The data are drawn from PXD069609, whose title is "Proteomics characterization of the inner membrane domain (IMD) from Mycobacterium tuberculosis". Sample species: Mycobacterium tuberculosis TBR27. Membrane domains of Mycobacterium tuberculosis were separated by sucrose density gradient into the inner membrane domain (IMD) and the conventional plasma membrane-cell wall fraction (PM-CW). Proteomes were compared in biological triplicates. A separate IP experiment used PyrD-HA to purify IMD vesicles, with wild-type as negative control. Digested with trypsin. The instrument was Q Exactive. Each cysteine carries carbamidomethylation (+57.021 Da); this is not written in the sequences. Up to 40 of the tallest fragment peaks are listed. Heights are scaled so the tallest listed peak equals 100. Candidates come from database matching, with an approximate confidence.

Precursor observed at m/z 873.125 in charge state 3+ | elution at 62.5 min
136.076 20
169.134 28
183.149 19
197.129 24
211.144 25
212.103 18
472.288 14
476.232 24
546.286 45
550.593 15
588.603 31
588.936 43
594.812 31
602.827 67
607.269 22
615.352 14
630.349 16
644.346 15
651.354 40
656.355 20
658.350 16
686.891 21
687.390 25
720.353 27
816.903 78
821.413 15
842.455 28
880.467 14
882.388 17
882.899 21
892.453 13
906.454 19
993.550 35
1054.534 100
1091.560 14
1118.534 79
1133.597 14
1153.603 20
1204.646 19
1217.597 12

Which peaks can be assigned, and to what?
136.076 = imm. Y; 183.149 = a2; 211.144 = b2; 476.232 = y4; 602.827 = b10 2+; 607.269 = y5; 615.352 = b5; 651.354 = b11 2+; 656.355 = y6-CH4SO; 720.353 = y6; 842.455 = y8-CH4SO; 906.454 = y8; 993.550 = b8; 1054.534 = y10-CH4SO; 1118.534 = y10; 1153.603 = y11-CH4SO; 1204.646 = b10; 1217.597 = y11

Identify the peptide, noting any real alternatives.
IPLYQIHQPNPVVPDSVIMPGM(+15.99)R (strong, 95%)